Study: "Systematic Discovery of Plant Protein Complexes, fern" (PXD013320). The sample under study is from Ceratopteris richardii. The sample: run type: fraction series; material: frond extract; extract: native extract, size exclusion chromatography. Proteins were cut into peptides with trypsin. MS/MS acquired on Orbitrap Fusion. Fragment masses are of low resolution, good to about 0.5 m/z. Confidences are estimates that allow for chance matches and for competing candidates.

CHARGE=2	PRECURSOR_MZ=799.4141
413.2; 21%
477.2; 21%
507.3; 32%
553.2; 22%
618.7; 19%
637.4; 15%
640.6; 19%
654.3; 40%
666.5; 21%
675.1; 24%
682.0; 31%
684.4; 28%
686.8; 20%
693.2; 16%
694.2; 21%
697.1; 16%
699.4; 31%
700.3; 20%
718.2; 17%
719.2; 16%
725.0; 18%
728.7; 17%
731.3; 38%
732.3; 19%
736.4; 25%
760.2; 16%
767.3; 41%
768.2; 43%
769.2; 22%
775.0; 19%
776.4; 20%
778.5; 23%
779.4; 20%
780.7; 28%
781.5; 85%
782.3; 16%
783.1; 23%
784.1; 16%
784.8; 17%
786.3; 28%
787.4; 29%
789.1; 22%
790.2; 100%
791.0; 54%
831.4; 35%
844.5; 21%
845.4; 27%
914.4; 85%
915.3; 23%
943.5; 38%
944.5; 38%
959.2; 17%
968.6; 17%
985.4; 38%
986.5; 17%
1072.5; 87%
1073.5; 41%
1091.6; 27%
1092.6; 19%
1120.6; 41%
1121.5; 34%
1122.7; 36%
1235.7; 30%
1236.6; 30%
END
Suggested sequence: IVEALSAFLM[Oxidation]GSSEK
Confidence: almost certain, 99%
Modifications: oxidation on M10
Intensity explained: 37%
Cleavages seen: 8 of 14
Protein's organism: Ceratopteris richardii
Labelled peaks: 413.2 -> b4; 507.3 -> y5; 654.3 -> y6; 684.4 -> b7; 767.3 -> y7; 790.2 -> parent-18^2+; 831.4 -> b8; 914.4 -> y8; 915.3 -> y8 M+1; 944.5 -> b9; 985.4 -> y9; 986.5 -> y9 M+1; 1072.5 -> y10; 1073.5 -> y10 M+1; 1091.6 -> b10; 1092.6 -> b10 M+1; 1235.7 -> b12